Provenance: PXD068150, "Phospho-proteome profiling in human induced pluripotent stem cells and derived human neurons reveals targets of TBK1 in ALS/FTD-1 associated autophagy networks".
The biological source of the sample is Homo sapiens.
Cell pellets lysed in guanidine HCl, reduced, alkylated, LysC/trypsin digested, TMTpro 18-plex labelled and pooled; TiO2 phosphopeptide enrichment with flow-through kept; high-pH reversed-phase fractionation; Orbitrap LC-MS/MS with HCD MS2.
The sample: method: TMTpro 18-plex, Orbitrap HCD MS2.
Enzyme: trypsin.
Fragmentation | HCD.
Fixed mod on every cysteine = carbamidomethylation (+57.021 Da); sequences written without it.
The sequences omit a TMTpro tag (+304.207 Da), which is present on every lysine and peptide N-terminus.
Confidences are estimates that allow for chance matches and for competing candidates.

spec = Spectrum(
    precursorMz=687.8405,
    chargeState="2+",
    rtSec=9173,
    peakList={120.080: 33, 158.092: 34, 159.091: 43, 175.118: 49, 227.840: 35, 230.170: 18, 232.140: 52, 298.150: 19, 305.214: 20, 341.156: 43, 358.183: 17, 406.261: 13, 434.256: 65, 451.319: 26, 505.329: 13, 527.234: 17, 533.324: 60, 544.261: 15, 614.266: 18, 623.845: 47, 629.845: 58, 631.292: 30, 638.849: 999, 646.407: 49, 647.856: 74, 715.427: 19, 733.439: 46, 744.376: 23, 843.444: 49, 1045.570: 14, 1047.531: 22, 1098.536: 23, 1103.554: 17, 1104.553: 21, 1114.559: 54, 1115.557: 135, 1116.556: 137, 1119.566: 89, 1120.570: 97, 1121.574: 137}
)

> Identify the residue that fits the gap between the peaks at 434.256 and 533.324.
For a gap of 99.068, the match is valine (V), with residue mass 99.068.

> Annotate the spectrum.
y1-17 at 158.09, imm. W at 159.09, y1 at 175.12, y2 at 232.14, tag ion at 305.21, y4-98 at 358.18, a1 at 406.26, b1 at 434.26, a2 at 505.33, b2 at 533.32, y5-98 at 544.26, y6-98 at 631.29, parent-98^2 at 638.85, b3 at 646.41, b4-18 at 715.43, b4 at 733.44, y7-98 at 744.38, y8-98 at 843.44, b7-98 at 1045.57

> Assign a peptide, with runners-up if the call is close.
EVISWGS[Phospho]GR
Confidence: 99%

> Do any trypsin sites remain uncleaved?
No, none.